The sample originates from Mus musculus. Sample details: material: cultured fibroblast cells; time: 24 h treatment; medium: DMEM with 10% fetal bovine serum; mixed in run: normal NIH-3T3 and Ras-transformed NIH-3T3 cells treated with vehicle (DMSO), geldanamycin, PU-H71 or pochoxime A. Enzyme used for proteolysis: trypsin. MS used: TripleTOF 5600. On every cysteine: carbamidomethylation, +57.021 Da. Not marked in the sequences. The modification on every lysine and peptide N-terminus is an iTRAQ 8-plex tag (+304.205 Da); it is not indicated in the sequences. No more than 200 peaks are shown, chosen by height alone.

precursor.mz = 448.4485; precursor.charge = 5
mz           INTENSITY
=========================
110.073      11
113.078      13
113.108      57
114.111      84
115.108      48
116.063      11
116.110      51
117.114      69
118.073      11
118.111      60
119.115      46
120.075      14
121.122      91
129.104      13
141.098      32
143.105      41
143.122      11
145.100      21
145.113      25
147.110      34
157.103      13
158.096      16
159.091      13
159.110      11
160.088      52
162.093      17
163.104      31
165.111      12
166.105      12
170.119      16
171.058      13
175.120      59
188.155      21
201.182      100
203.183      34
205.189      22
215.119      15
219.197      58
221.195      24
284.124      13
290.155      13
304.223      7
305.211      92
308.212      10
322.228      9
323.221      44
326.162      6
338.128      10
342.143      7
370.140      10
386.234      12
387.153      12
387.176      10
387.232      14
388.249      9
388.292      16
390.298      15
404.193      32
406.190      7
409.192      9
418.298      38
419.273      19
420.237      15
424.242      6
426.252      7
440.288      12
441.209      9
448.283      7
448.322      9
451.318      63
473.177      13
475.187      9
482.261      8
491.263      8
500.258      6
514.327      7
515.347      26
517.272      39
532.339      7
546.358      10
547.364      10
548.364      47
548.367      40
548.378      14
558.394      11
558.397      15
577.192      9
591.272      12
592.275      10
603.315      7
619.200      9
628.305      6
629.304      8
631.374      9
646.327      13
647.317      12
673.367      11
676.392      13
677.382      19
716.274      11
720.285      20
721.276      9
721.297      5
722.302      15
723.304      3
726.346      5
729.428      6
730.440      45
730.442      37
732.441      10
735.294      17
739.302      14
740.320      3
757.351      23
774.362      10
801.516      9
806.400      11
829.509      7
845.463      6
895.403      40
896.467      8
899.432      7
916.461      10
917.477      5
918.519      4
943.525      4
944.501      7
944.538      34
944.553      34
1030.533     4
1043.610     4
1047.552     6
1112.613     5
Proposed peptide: LQEKEDLQELNDR
Probability correct: 0.90
Elemental formula: C81[13C]14H160N26[15N]2O33
Monoisotopic mass: 2237.2113 Da
Precursor mass error: -2.3 ppm
Intensity explained: 29%
Cleavages seen: 7 of 12
From protein: Prelamin-A/C (Lmna, P48678)
Species: Mus musculus
Stretches of unproven order: E3-D6, L7-Q8, N11-D12
Assigned peaks: 121.122 reporter ion, 114.111 reporter ion, 117.114 reporter ion, 118.111 reporter ion, 175.120 y1, 113.108 reporter ion, 116.110 reporter ion, 115.108 reporter ion, 119.115 reporter ion, 517.272 y4, 418.298 b1, 404.193 y3, 757.351 y6-NH3, 158.096 y1-NH3, 390.298 a1, 646.327 y5, 676.392 b6^2, 546.358 b2, 629.304 y5-NH3, 500.258 y4-NH3, 628.305 y5-H2O